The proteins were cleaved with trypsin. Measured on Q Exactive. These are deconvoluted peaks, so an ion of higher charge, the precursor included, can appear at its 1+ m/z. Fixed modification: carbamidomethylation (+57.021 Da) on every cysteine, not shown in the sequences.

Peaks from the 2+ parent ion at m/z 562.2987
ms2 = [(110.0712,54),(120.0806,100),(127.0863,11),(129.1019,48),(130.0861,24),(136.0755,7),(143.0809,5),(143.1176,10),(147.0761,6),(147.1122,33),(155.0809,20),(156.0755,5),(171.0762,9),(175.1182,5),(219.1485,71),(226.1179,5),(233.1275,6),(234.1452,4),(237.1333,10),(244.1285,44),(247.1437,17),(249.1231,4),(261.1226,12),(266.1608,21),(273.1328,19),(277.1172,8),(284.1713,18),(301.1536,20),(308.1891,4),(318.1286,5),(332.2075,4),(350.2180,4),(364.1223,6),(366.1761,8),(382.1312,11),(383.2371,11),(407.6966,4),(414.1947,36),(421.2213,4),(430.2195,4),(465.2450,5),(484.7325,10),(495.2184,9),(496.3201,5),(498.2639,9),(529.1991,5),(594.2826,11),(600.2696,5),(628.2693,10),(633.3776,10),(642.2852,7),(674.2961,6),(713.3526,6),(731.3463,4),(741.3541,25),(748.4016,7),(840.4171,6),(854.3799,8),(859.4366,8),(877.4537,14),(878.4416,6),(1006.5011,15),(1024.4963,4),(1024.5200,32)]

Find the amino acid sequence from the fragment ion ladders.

From precursor m/z 562.2987 and charge 2+, the neutral mass comes to 1122.583 Da.

Reading the y ions from the C-terminus, with water plus a proton (19.018) as the start:
y1 147.1122: +128.0944 = K
y2 284.1713: +137.0591 = H
y3 383.2371: +99.0658 = V
y4 496.3201: +113.0830 = L/I
y5 633.3776: +137.0575 = H
y6 748.4016: +115.0240 = D
y7 877.4537: +129.0521 = E
y8 1024.5200: +147.0663 = F
Difference between MH+ and the last y ion: 99.07 = V

b ladder, starting at 1.007 for a proton, read from the N-terminus:
b2 247.1437: +246.1364 = a mass that would fit F + V
b ion 628.2693: +381.1256 = an unread stretch
b ion 741.3541: +113.0848 = L/I
b ion 840.4171: +99.0630 = V
From the end of the b ladder to the whole peptide (MH+, less water): 265.16 = a mass that would fit H + K

The peptide that matches is VFEDHIVHK, with a calculated mass of 1122.582 Da. The steps do not tell L from I, so the letters chosen there are not shown by the ladders.

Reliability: 0.99
What each peak is: 110.0712 [H immonium]; 120.0806 [F immonium]; 129.1019 [y1-H2O]; 130.0861 [y1-NH3]; 147.1122 [y1]; 219.1485 [a2]; 237.1333 [VH internal]; 247.1437 [b2]; 249.1231 [FE-CO internal]; 266.1608 [y2-H2O]; 277.1172 [FE internal]; 284.1713 [y2]; 350.2180 [HIV internal]; 364.1223 [EDH-H2O internal]; 366.1761 [DHI internal]; 382.1312 [EDH internal]; 383.2371 [y3]; 430.2195 [y7-H2O²⁺]; 465.2450 [DHIV internal]; 495.2184 [EDHI internal]; 496.3201 [y4]; 529.1991 [FEDH internal]; 628.2693 [b5]; 633.3776 [y5]; 741.3541 [b6]; 748.4016 [y6]; 840.4171 [b7]; 859.4366 [y7-H2O]; 877.4537 [y7]; 1006.5011 [y8-H2O]; 1024.5200 [y8]